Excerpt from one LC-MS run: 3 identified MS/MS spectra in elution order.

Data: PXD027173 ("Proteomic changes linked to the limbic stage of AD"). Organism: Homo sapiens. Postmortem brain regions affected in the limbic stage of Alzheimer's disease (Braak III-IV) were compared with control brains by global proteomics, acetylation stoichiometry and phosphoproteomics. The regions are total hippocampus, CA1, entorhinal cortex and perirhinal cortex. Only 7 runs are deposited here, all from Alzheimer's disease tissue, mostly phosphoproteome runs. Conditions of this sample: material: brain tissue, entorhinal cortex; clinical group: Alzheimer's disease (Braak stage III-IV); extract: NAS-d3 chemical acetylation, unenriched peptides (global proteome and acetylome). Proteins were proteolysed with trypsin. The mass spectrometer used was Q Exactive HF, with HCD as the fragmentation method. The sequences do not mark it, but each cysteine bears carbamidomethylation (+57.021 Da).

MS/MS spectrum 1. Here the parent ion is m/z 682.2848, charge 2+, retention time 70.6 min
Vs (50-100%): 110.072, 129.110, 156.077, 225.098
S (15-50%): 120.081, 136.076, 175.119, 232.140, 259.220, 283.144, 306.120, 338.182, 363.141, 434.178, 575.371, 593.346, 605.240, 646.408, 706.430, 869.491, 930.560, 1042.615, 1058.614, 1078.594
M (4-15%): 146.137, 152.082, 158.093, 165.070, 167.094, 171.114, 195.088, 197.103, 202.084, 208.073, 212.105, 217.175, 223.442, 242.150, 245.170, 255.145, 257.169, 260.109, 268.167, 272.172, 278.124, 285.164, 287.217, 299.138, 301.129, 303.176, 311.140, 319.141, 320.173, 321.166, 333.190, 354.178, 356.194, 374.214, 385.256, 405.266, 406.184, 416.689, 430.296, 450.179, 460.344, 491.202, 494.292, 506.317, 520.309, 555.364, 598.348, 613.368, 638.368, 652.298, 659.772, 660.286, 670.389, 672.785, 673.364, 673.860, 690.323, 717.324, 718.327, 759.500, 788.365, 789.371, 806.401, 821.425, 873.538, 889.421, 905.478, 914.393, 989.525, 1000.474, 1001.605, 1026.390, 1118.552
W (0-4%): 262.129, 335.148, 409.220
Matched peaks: 156.08 [y1]; 319.14 [y2]; 450.18 [y3]; 1026.39 [y8]; 225.10 [b2]; 338.18 [b3]; 409.22 [b4]; 652.30 [b6]; 914.39 [b8]; 301.13 [y2-H2O]; 320.17 [b3-H2O]; 197.10 [a2]; 110.07 [immonium H]; 136.08 [immonium Y]
Peptide call: SHLANEMMMYH
Conf.: near certain, 99%
Alternative assignments: nothing close
Elemental formula: C57H86N16O17S3; Bond coverage: 7 of 10; Source protein: cGMP-dependent 3',5'-cyclic phosphodiesterase (PDE2A, O00408); Protein positions: 564-574

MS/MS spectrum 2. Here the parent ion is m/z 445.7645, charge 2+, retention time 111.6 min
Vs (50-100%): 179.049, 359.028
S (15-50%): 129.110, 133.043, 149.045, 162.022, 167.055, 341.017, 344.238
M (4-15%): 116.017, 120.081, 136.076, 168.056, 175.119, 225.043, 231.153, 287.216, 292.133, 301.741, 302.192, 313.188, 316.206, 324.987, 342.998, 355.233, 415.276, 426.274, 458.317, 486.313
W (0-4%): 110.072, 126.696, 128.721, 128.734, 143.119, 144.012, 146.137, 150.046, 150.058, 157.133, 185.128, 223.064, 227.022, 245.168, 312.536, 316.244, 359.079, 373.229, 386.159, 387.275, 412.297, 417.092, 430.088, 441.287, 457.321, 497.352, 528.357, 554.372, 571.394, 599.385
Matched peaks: 179.05 [y1]; 292.13 [y2]; 373.23 [b3]; 486.31 [b4]; 458.32 [a4]; 133.04 [immonium C(cam)]
Peptide call: KIMIIIC
Conf.: very likely, 90%
Alternative assignments: nothing close
Elemental formula: C40H75N9O9S2; Bond coverage: 4 of 6

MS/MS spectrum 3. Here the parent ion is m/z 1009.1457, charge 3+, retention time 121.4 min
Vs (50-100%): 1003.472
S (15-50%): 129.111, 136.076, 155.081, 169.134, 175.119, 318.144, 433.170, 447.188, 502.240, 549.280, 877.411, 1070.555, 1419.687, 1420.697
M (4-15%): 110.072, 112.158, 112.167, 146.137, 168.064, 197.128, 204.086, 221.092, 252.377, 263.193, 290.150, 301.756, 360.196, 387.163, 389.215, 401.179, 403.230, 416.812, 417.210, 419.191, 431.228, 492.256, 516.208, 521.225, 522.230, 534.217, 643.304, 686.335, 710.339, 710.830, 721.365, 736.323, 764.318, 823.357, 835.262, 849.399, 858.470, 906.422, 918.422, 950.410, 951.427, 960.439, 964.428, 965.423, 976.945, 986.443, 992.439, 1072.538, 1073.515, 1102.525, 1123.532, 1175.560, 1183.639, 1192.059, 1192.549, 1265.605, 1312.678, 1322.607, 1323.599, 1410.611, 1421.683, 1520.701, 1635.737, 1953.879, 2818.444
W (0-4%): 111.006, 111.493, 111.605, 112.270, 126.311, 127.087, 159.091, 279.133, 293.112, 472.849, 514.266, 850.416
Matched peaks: 175.12 [y1]; 492.26 [y4]; 549.28 [y5]; 686.34 [y6]; 849.40 [y7]; 906.42 [y8]; 1003.47 [y9]; 502.24 [y9^2]; 1102.53 [y10]; 1265.61 [y11]; 1322.61 [y12]; 1419.69 [y13]; 710.34 [y13^2]; 1520.70 [y14]; 1635.74 [y15]; 976.95 [y18^2]; 1192.06 [y22^2]; 197.13 [b2]; 514.27 [b5]; 643.30 [b6]; 960.44 [b9]; 1073.52 [b10]; 986.44 [y9-NH3]; 169.13 [a2]; 318.14 [int PGY]; 417.21 [int VPGY]; 419.19 [int TPGY]; 431.23 [int PGYI]; 433.17 [int PGYD]; 447.19 [int PGYE]; 534.22 [int PGYDT]; 110.07 [immonium H]; 136.08 [immonium Y]; 1420.70 [y13 M+1]
Peptide call: PVPGYEPGYIPGYDTPGYVPGYHGPGYR
Conf.: near certain, 99%
Alternative assignments: nothing close
Elemental formula: C144H193N33O40; Bond coverage: 18 of 27; Source protein: Contactin-associated protein 1 (CNTNAP1, P78357); Protein positions: 1031-1058